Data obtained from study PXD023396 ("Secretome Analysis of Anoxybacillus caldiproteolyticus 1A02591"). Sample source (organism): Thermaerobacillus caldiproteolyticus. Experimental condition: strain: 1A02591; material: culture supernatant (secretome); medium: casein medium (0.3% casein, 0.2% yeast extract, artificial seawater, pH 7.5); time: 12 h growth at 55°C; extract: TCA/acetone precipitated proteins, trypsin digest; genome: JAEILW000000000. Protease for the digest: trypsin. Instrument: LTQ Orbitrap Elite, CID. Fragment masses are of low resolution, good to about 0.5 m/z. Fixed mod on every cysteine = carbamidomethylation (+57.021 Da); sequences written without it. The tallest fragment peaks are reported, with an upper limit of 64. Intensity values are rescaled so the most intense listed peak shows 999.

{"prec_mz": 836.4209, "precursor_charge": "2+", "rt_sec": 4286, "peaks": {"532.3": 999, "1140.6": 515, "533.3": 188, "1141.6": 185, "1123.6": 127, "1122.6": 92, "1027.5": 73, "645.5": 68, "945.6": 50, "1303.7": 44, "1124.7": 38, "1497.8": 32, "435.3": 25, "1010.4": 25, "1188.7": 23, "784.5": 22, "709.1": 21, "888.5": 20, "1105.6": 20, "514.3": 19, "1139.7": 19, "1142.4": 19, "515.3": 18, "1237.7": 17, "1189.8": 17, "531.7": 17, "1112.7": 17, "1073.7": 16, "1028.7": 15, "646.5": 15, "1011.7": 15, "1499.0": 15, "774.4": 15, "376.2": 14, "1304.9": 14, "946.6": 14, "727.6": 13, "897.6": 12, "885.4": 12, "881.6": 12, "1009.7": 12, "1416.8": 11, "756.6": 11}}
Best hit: AAIIDDQGNELPPYR - 0.99
PTMs: none
Elemental formula: C73H114N20O25
Monoisotopic mass: 1670.8264 Da
Matched intensity: 90%
Backbone bonds with an ion: 9 of 14
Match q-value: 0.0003
Source protein: acetate--CoA ligase (HNR31_000583, A0A7W0BWT8)
Protein positions: 388-402
Neutral mass: 1670.827 Da
Order taken from the database: A1-I3, D6-Q7, N9-E10, P13-Y14
Assigned peaks: 435.3 -> y3, 532.3 -> y4, 533.3 -> y4 13C, 645.5 -> y5, 646.5 -> y5 13C, 709.1 -> y12^2, 784.5 -> b8, 888.5 -> y7, 945.6 -> y8, 946.6 -> y8 13C, 1010.4 -> b10-NH3, 1027.5 -> b10, 1028.7 -> b10 13C, 1122.6 -> b11-H2O, 1123.6 -> b11-NH3, 1124.7 -> b11-NH3 13C, 1140.6 -> b11, 1141.6 -> b11 13C, 1188.7 -> y10, 1189.8 -> y10 13C, 1303.7 -> y11, 1497.8 -> b14, 1499.0 -> b14 13C